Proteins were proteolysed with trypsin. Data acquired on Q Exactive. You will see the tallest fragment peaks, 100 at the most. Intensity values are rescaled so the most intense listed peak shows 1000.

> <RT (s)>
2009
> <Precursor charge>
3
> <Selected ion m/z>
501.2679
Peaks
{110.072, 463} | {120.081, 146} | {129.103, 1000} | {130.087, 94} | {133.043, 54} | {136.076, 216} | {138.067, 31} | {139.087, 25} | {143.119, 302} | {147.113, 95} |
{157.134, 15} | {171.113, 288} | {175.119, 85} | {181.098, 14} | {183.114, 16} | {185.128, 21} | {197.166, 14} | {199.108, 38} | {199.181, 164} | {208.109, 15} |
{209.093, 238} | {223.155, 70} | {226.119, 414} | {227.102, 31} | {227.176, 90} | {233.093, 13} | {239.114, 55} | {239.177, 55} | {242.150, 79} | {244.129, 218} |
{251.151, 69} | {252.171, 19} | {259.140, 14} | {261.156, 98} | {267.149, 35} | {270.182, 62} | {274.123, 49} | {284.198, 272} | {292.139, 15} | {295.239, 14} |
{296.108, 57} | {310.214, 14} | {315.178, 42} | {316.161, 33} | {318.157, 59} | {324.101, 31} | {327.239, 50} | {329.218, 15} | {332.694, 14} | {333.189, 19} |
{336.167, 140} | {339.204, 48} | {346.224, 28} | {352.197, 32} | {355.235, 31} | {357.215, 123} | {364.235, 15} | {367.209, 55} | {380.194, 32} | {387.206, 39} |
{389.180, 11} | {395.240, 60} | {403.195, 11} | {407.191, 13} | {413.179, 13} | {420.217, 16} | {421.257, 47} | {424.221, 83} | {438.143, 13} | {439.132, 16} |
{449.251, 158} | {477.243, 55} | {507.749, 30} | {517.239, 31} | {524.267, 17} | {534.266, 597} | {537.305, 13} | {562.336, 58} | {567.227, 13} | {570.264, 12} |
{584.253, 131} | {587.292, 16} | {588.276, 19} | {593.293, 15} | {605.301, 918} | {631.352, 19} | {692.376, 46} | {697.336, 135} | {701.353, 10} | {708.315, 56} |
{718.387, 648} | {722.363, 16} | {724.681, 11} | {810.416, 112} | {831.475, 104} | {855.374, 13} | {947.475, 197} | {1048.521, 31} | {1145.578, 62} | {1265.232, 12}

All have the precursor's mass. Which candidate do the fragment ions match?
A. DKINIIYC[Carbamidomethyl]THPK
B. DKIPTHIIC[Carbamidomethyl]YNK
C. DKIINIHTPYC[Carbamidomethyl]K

B (DKIPTHIIC[Carbamidomethyl]YNK).

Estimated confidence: 0.99
Peak assignments: y1 (147.113) | y2 (261.156) | y3 (424.221) | y4 (584.253) | y5 (697.336) | y6 (810.416) | y7 (947.475) | y8 (1048.521) | y9 (1145.578) | b2 (244.129) | b3 (357.215) | b6 (692.376) | y1-H2O (129.103) | y1-NH3 (130.087) | y3-NH3 (407.191) | y4-NH3 (567.227) | b2-H2O (226.119) | b2-NH3 (227.102) | b3-H2O (339.204) | b5-H2O (537.305) | a3 (329.218) | PTH-H2O internal (318.157) | PTH internal (336.167) | THI internal (352.197) | HII internal (364.235) | IIC[Carbamidomethyl] internal (387.206) | C[Carbamidomethyl]YN internal (438.143) | IPTH internal (449.251) | HIIC[Carbamidomethyl] internal (524.267) | PTHII internal (562.336) | PTHIIC[Carbamidomethyl] internal (722.363) | Imm-H (110.072) | Imm-C(cam) (133.043) | Imm-Y (136.076)
Looks chimeric with: GIILAGGSGTR, 2+, precursor 501.29. Ions: b2 (171.113) | y1 (175.119) | b3 (284.198) | y3 (333.189) | y5 (477.243) | y6 (534.266) | y7 (605.301) | y8 (718.387) | y9 (831.475)